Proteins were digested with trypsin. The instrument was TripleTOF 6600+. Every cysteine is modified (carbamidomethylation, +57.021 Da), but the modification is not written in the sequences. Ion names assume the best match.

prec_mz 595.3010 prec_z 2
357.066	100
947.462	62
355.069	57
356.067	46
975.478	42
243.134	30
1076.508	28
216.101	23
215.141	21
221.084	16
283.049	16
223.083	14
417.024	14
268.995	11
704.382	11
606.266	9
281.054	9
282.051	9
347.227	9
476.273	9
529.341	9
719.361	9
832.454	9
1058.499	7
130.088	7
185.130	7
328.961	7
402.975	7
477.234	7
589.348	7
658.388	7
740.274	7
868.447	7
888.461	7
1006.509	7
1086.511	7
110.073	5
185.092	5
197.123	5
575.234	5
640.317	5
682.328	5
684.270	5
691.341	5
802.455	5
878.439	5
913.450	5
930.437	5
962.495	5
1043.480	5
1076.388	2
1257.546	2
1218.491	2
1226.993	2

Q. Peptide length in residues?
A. Peptide length = 10 residues.

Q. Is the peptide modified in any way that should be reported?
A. None to report.

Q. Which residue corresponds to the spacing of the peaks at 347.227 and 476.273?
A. The spacing comes out at 129.046. That corresponds to glutamate (E), residue mass 129.043.

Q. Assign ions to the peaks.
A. y1-NH3 130.088; a2 215.141; b2 243.134; y3 347.227; y4 476.273; y5 589.348; y6 704.382; y7 832.454; y8-NH3 930.437; y8 947.462; b9 1043.480; y9-H2O 1058.499; y9 1076.508

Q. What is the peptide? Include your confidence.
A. IEDQDLETVK, confident